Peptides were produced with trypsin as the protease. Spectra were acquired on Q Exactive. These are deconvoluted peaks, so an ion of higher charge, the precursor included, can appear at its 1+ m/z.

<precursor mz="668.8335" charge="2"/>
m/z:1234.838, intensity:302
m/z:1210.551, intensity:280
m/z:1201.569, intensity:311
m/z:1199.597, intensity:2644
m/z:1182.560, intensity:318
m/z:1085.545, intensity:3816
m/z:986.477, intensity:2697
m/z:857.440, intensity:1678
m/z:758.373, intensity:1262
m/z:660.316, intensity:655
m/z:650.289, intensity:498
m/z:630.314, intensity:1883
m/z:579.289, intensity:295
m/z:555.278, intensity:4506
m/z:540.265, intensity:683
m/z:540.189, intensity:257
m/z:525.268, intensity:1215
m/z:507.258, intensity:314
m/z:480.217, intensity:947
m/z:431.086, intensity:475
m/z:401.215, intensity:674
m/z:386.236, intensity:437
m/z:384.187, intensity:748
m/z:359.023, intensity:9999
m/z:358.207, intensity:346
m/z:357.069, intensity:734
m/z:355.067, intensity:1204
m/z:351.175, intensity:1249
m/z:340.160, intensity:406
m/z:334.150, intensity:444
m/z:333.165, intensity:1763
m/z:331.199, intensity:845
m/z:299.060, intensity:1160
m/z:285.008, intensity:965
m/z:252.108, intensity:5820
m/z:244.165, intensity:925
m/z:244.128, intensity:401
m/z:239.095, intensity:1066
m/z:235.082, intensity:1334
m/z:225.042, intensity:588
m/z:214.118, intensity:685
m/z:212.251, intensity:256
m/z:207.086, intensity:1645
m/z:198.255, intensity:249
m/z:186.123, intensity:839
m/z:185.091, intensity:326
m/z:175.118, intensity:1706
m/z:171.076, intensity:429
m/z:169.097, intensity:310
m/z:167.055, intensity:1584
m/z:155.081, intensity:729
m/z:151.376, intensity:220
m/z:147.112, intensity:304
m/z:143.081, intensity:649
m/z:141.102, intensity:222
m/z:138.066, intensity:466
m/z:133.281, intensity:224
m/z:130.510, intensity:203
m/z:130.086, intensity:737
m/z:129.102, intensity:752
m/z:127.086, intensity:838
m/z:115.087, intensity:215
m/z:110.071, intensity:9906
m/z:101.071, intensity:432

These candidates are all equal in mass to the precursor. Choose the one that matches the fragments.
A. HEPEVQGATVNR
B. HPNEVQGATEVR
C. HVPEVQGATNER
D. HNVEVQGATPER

HNVEVQGATPER, labeled D. Looking at matched b and y ions, we get 2 for A, 2 for B, 2 for C and 12 for D.

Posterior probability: 99%
Assignments: 175.12 is y1+, 401.22 is y3+, 630.31 is y6+, 758.37 is y7+, 857.44 is y8+, 986.48 is y9+, 1085.55 is y10+, 1199.60 is y11+, 252.11 is b2+, 351.18 is b3+, 480.22 is b4+, 579.29 is b5+, 384.19 is y3-NH3+, 555.28 is y5-H2O+, 1182.56 is y11-NH3+, 235.08 is b2-NH3+, 333.17 is b3-H2O+, 334.15 is b3-NH3+, 660.32 is precursor-NH3++, 186.12 is NV-CO internal, 214.12 is NV internal, 101.07 is imm. Q, 110.07 is imm. H